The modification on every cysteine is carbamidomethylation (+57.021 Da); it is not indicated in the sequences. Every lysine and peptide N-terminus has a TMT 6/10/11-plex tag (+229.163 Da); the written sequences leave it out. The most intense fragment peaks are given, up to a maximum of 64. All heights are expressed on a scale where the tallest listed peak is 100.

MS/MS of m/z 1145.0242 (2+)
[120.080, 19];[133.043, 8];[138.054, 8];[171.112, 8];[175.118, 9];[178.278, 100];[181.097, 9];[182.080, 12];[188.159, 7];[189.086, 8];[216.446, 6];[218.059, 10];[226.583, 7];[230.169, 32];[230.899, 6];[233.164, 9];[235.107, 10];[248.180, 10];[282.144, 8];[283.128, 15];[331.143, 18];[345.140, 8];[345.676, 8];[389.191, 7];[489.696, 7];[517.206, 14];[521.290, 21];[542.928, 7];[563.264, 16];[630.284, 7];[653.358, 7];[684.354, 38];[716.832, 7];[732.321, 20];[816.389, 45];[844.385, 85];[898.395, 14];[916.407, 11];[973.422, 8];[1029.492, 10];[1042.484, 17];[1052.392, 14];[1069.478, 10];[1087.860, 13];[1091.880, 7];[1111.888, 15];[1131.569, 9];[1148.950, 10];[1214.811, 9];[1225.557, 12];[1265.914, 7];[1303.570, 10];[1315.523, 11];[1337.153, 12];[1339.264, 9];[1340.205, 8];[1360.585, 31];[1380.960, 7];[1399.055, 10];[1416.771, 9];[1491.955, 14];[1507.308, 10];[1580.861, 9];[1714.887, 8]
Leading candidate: FGSYCPTTCGIADFLSTY
Certainty: 99%
Other possibilities: -
Modified residues: only the fixed ones; Formula: C100[13C]4H150N21[15N]O32S2; Calculated monoisotopic mass: 2288.0332 Da; Matched intensity: 39%; Bonds covered: 8 of 17; Source protein: Fibrinogen gamma chain (FGG, A0A8P0TNR1); Specificity: one end was not made by the enzyme
Labelled peaks:
ion	m/z
y1	182.080
y2	283.128
b3	521.290
b4	684.354
b5	844.385
b7	1042.484
b9	1303.570
b10	1360.585
a5	816.389
int(CGI)	331.143
int(PTTCG)	517.206
imm(F)	120.080
imm(C(cam))	133.043
cleaved tag	230.169

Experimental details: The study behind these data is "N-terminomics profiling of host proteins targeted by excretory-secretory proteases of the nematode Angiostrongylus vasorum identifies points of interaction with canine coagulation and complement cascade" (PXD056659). The study's record names Canis lupus familiaris and Angiostrongylus vasorum. Sample details: material: plasma (citrate); health: healthy; tmt channels: Angiostrongylus vasorum ESP-treated and PBS control, 5 dogs each; extract: post-polymer N-terminal peptides (TAILS). Cleavage enzyme: trypsin. Note that the data were acquired on Orbitrap Fusion Lumos with HCD fragmentation.